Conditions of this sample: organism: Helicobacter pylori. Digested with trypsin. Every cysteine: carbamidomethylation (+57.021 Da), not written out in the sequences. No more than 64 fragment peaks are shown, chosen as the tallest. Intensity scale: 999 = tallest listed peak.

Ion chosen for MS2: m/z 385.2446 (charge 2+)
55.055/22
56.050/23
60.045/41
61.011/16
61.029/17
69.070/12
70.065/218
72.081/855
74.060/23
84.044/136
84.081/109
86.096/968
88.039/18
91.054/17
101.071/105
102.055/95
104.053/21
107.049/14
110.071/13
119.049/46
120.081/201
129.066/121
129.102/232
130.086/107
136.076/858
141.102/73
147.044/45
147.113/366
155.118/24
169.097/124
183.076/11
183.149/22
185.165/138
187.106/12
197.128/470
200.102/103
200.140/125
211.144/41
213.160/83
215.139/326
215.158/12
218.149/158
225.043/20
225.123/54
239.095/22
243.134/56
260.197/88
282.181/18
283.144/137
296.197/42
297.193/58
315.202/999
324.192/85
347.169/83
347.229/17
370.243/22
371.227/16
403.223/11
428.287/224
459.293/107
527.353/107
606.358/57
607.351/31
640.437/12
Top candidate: EIVLPAK [confident]
Modified residues: none | Molecular formula: C36H64N8O10 | Monoisotopic mass: 768.4745 Da | Precursor error: +0.1 ppm | Intensity explained: 67% | Cleavages seen: 6 of 6 | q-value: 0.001 | Observed mass: 768.475 Da
Annotated peaks: {"y3": 315.202, "imm L/I": 86.096, "imm V": 72.081, "y1": 147.113, "a2": 215.139, "y1-18": 129.102, "y4": 428.287, "imm P": 70.065, "y2": 218.149, "int(IV-28)": 185.165, "imm E-18": 84.044, "y2-18": 200.140, "int(PA)": 169.097, "imm K-17": 84.081, "y5": 527.353, "y1-17": 130.086, "a1": 102.055, "b3-18": 324.192, "int(IV)": 213.160, "int(PA-28)": 141.102, "y3-18": 297.193, "b2": 243.134, "b2-18": 225.123, "int(LP)": 211.144, "int(LP-28)": 183.149, "int(LPA)": 282.181, "y6": 640.437}